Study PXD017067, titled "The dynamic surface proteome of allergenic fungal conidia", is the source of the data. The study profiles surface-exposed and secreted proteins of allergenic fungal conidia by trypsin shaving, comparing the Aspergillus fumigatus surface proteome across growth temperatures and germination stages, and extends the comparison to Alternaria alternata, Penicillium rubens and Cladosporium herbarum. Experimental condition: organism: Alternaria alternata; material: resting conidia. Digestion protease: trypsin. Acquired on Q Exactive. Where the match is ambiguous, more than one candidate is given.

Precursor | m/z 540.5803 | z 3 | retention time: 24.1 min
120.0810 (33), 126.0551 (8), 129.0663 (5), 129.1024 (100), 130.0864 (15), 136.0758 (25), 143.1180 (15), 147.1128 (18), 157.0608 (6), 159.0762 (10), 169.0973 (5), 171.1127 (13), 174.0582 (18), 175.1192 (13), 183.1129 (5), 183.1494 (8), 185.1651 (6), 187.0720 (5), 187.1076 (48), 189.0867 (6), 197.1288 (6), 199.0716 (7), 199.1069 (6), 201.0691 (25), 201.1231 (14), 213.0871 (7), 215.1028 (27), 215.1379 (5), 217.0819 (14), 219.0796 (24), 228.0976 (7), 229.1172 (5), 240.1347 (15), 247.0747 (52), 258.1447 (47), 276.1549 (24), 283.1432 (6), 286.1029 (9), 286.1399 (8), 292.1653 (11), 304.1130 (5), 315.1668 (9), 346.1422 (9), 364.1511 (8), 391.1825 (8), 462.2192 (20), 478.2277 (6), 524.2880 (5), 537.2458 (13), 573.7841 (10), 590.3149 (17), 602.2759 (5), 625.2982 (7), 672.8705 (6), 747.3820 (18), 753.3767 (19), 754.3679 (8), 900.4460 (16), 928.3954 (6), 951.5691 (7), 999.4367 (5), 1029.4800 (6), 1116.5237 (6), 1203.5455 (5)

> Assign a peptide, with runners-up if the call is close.
MDVASSEFYKADEK, 0.99

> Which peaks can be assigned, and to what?
| m/z | ion |
|---|---|
| 120.0810 | immonium F |
| 129.1024 | y1-H2O |
| 130.0864 | y1-NH3 |
| 136.0758 | immonium Y |
| 147.1128 | y1 |
| 219.0796 | a2 |
| 247.0747 | b2 |
| 258.1447 | y2-H2O |
| 276.1549 | y2 |
| 286.1029 | internal SSE-H2O |
| 286.1399 | internal DVA |
| 304.1130 | internal SSE |
| 315.1668 | internal KAD |
| 346.1422 | b3 |
| 364.1511 | internal SEF |
| 391.1825 | y3 |
| 462.2192 | y4 |
| 478.2277 | internal YKAD |
| 590.3149 | y5 |
| 602.2759 | y10²⁺ |
| 753.3767 | y6 |
| 900.4460 | y7 |
| 1029.4800 | y8 |
| 1116.5237 | y9 |
| 1203.5455 | y10 |